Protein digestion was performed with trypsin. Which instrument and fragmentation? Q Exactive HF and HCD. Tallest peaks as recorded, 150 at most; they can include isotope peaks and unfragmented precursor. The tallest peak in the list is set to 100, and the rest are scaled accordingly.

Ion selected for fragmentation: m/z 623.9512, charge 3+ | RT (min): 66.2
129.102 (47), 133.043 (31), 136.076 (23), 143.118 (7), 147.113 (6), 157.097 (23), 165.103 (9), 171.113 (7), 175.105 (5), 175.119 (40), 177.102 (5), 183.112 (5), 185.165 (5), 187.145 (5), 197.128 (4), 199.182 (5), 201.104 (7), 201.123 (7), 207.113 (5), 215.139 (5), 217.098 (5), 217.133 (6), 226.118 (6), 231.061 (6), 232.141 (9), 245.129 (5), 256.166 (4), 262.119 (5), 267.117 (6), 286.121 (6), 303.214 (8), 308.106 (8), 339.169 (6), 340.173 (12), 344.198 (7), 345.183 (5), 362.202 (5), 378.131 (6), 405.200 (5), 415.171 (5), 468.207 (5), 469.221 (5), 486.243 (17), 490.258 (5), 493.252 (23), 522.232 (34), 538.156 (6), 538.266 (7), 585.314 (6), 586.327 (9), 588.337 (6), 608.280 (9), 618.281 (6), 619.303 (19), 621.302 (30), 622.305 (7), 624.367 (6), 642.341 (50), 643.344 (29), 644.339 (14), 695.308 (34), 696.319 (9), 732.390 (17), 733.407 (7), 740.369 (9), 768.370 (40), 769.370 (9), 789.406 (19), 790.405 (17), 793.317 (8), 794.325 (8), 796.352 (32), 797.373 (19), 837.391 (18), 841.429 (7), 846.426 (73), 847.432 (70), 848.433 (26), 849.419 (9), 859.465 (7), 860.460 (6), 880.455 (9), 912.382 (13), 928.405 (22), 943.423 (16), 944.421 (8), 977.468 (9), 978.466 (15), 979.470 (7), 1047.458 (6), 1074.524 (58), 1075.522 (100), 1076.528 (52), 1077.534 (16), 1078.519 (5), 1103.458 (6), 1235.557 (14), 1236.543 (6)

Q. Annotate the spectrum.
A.
ion	m/z
y1	175.119
y2	232.141
y4	493.252
b4	522.232
b5	621.302
b6	768.370
b7	928.405
prec-NH3 3+	618.281
imm C(cam)	133.043
imm Y	136.076
b5 iso1	622.305
b6 iso1	769.370

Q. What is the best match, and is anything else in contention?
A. SRYDVFC[+57.0215]FTSNFNGR [firm]
Apparently also in the isolation window: FNKPFVFLM[+15.9949]IEQNTK, charge 3, m/z 624.66; its peaks: y1 147.113, b2 262.119, y3 362.202, y5 619.303, y6 732.390, b6 733.407